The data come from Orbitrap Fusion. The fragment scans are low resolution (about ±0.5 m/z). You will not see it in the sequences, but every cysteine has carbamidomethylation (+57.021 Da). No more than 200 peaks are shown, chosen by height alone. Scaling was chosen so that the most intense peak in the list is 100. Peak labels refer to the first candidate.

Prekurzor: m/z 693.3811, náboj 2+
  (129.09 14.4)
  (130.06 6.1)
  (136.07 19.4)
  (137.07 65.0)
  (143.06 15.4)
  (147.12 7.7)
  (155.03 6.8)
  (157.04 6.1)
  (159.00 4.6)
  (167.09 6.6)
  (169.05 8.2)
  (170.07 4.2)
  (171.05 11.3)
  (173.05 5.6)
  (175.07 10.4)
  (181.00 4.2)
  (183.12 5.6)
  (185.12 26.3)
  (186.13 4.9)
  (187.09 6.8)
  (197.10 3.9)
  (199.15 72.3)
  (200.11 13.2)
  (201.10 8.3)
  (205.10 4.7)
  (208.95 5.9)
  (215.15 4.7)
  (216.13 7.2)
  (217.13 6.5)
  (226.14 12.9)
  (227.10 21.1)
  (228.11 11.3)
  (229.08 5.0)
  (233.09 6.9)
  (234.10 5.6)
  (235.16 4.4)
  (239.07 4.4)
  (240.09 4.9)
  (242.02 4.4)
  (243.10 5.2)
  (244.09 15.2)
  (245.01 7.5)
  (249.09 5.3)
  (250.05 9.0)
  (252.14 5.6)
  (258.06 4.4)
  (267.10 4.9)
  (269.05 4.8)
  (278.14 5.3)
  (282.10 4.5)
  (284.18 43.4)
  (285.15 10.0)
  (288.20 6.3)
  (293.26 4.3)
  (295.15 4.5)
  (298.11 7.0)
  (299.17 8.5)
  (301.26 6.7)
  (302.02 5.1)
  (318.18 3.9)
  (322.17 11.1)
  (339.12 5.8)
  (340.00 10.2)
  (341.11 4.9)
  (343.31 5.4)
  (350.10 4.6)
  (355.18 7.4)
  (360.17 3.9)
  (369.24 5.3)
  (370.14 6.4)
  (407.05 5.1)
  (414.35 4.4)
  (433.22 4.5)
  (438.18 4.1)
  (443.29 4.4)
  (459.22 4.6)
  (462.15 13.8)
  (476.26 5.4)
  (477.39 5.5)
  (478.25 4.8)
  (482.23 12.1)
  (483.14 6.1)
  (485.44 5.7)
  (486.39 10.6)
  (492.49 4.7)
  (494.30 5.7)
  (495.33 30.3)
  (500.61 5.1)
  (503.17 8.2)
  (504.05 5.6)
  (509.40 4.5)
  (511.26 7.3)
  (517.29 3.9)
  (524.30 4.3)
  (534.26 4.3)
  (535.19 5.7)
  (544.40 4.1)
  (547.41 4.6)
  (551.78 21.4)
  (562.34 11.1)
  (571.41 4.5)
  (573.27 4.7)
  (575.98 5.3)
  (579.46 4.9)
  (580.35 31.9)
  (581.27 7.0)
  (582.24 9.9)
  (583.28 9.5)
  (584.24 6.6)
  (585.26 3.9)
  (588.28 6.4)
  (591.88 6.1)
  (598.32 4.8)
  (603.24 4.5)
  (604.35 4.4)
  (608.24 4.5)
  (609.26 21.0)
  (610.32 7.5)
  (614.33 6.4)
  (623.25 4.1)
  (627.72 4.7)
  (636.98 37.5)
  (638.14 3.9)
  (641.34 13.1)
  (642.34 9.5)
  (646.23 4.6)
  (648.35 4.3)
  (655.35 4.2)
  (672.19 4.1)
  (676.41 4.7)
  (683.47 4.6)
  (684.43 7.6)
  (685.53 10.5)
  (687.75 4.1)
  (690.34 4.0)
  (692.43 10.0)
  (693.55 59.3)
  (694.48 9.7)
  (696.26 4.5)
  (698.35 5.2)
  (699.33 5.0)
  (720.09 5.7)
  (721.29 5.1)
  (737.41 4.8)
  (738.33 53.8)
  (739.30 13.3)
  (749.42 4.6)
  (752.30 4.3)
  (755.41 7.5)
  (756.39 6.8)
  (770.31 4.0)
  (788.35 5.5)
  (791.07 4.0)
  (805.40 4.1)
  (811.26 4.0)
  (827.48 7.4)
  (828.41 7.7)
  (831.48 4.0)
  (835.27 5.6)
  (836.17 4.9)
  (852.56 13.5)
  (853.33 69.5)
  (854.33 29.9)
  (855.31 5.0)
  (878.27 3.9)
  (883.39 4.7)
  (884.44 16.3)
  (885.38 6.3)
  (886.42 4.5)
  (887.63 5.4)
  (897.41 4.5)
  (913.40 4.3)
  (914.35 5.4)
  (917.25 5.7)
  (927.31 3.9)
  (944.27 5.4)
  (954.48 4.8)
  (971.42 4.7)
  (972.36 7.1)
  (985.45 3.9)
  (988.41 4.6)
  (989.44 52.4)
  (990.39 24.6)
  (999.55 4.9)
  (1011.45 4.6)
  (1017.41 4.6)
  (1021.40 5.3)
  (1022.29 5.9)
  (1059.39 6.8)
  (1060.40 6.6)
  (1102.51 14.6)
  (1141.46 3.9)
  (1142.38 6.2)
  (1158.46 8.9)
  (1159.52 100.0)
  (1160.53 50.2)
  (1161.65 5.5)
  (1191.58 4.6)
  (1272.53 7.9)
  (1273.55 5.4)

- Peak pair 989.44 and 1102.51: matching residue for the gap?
  The peaks are 113.07 apart, matching leucine or isoleucine (L/I) with residue mass 113.08.

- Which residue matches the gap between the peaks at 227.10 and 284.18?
  The gap is 57.08, which matches glycine (G), residue mass 57.02.

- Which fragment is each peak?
    185.12 y1
  299.17 y2
  462.15 y3
  609.26 y4
  738.33 y5
  853.33 y6
  989.44 y7
  495.33 y7^2
  1102.51 y8
  551.78 y8^2
  1159.52 y9
  580.35 y9^2
  636.98 y10^2
  227.10 b2
  284.18 b3
  648.35 b6
  167.09 y1-18
  971.42 y7-18
  486.39 y7-18^2
  199.15 a2
  369.24 a4
  136.07 Y immonium
  610.32 y4+i
  739.30 y5+i
  854.33 y6+i
  990.39 y7+i
  1160.53 y9+i

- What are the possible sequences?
  IIGLK(+8.01)DEFYNR(+10.01) [0.99]

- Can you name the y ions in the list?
  y1, y2, y3, y4, y5, y6, y7, y8, y9 and y10.